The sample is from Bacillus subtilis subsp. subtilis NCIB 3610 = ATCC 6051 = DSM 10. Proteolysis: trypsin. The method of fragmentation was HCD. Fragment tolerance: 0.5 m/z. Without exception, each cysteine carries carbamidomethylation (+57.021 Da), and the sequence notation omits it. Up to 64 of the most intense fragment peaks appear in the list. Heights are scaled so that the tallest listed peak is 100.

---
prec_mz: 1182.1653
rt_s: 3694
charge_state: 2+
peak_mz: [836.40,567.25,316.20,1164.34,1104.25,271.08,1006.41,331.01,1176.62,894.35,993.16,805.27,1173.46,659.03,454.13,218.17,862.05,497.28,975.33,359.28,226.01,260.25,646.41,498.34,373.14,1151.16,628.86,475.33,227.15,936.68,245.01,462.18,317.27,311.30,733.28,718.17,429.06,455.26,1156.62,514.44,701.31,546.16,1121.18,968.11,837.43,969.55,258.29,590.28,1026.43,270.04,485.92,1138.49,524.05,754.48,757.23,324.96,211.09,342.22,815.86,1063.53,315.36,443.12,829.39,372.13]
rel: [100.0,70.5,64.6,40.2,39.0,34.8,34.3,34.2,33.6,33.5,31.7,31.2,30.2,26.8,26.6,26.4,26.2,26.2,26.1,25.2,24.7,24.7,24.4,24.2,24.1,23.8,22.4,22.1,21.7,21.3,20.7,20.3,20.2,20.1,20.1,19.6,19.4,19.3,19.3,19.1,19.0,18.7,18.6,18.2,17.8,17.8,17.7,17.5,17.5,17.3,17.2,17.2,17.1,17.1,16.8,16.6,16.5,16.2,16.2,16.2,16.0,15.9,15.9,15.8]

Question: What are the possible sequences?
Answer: {"RIALLPGDGIGPEVLESATDVLK": "very strong, 99%"}

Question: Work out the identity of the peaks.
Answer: {"y2": 260.25, "y3": 359.28, "y7": 733.28, "y9": 975.33, "y22(2+)": 1104.25, "b2": 270.04, "b4": 454.13, "b5": 567.25, "b8": 836.40, "b10": 1006.41, "b11": 1063.53, "y6 or b6-H2O": 646.41, "parent-H2O(2+)": 1173.46, "b8 13C": 837.43}

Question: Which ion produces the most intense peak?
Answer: The ion at m/z 836.40 is b8, corresponding to the first 8 residues (RIALLPGD), charge 1+.

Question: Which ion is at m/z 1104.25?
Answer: The annotation at m/z 1104.25 is y22(2+), which stands for the last 22 residues (IALLPGDGIGPEVLESATDVLK), charge 2+.

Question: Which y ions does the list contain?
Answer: y2, y3, y7, y9 and y22.